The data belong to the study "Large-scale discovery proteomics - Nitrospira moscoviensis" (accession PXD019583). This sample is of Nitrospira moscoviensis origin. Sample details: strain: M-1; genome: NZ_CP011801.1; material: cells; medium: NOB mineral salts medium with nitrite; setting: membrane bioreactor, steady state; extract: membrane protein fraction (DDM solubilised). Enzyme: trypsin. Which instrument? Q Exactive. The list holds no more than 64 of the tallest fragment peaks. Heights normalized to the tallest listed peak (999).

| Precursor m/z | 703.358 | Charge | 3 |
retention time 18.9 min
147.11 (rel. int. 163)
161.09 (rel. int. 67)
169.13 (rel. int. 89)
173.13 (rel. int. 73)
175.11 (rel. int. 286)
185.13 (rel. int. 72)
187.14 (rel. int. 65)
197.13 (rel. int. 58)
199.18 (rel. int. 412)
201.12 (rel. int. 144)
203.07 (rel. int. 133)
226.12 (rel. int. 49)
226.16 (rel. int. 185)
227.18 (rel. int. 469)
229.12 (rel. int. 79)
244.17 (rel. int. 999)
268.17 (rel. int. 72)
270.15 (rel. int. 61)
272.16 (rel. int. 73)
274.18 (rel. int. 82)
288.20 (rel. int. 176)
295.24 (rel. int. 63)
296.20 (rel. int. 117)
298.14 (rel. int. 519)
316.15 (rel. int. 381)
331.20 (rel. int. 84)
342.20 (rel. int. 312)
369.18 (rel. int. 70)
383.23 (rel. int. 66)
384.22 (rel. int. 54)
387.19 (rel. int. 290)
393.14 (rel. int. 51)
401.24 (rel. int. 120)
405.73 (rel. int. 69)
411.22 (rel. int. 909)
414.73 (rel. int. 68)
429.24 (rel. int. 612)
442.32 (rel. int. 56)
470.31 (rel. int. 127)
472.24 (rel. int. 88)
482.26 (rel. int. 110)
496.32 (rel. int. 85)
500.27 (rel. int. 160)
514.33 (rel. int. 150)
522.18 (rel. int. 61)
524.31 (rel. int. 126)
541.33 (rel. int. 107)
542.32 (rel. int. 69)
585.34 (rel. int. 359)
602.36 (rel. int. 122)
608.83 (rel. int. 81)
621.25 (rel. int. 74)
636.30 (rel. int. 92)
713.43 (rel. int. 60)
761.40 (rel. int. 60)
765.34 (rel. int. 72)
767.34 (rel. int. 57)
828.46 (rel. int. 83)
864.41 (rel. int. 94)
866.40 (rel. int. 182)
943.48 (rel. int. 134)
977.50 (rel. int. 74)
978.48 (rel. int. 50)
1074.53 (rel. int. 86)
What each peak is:
147.11: y1 +K
244.17: y2 +P
636.30: y6
765.34: y7 +E
864.41: y8 +V
977.50: y9 +I
470.31: b4
585.34: b5 +D
713.43: b6 +K
828.46: b7 +D
414.73: b7++
943.48: b8 +N[Deamidated]
472.24: b8++
226.16: y2-H2O
405.73: b7-H2O++
442.32: a4
342.20: internal-IVE
393.14: internal-GYGD
401.24: internal-STIV
429.24: internal-VTID
Peptide: RVTIDKDN[Deamidated]STIVEGYGDPK - very strong
Modified residues: deamidation on N8 | Formula: C90H146N24O34 | Matched intensity: 37% | Cleavages seen: 11 of 18 | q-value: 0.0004 | Protein's organism: Nitrospira moscoviensis | Neutral mass: 2107.052 Da